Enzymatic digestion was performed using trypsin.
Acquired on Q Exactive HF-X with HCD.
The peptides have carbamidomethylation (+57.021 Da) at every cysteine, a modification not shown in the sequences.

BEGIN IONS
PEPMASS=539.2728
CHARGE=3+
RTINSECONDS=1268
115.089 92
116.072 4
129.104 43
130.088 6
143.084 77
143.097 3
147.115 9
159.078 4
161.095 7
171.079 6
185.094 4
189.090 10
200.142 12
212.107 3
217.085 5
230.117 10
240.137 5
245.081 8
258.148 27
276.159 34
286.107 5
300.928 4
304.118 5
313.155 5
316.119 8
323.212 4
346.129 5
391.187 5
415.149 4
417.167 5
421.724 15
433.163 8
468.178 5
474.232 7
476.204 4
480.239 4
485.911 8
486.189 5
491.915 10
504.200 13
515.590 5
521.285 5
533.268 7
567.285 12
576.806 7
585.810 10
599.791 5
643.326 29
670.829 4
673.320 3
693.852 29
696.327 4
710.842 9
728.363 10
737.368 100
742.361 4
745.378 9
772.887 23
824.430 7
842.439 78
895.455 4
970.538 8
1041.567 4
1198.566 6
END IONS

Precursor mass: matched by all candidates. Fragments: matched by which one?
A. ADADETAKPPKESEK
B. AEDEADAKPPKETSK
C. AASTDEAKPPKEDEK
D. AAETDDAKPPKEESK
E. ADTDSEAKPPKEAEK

Answer C: AASTDEAKPPKEDEK. b and y ions matched: 4 for A, 3 for B, 17 for C, 4 for D and 4 for E.

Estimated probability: 99%
Peak identities:
737.368,y13^2+
115.089,a2
842.439,y7
143.084,b2
129.104,y1-18
276.159,y2
693.852,y12^2+
643.326,y11^2+
258.148,y2-18
772.887,y14^2+
421.724,y7^2+
200.142,int AK
567.285,int PPKED
728.363,y13-18^2+
585.810,y10^2+
230.117,b3
491.915,y13^3+
189.090,int ST
147.115,y1
745.378,y6
970.538,y8
316.119,int DEA
433.163,int STDE
245.081,int DE
824.430,y7-18
161.095,int ST-28
576.806,y10-18^2+
533.268,prec-18^3+
171.079,int ST-18
130.088,y1-17
515.590,y14^3+
346.129,int TDE
391.187,y3
417.167,int TDEA
521.285,y9^2+
304.118,int STD
313.155,b4-18
286.107,int STD-18
217.085,int TD
1041.567,y9
670.829,b13^2+
323.212,int KPP
696.327,int PPKEDE
159.078,int AS
212.107,b3-18